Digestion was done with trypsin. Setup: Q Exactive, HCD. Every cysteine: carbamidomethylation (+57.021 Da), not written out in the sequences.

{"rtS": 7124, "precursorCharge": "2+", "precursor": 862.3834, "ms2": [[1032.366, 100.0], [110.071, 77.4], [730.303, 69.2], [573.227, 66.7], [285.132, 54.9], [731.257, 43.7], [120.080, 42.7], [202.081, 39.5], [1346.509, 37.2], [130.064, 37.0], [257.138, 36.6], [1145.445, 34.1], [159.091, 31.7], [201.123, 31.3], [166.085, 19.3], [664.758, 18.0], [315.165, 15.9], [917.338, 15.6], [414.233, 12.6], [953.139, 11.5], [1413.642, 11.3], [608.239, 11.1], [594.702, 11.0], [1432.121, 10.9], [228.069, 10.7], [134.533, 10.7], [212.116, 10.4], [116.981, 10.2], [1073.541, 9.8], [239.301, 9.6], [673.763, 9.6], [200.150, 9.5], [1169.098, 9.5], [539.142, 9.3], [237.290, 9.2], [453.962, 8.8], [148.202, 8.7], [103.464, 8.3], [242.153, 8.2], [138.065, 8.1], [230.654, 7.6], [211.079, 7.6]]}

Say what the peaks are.
166.085 y1, 285.132 b2, 731.257 b6, 917.338 b7, 1032.366 b8, 1145.445 b9, 573.227 b9²⁺, 1346.509 b11, 673.763 b11²⁺, 730.303 b12²⁺, 664.758 b11-H2O²⁺, 257.138 a2, 201.123 int(IS), 202.081 int(SN), 315.165 int(ISN), 414.233 int(SNLV), 110.071 immonium H, 120.080 immonium F, 159.091 immonium W

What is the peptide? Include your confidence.
HFSDEDWDISNLVF, 99%

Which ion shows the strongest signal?
The peak at m/z 1032.366 is the ion b8, which here means the first 8 residues (HFSDEDWD), charge 1+.

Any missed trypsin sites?
Zero.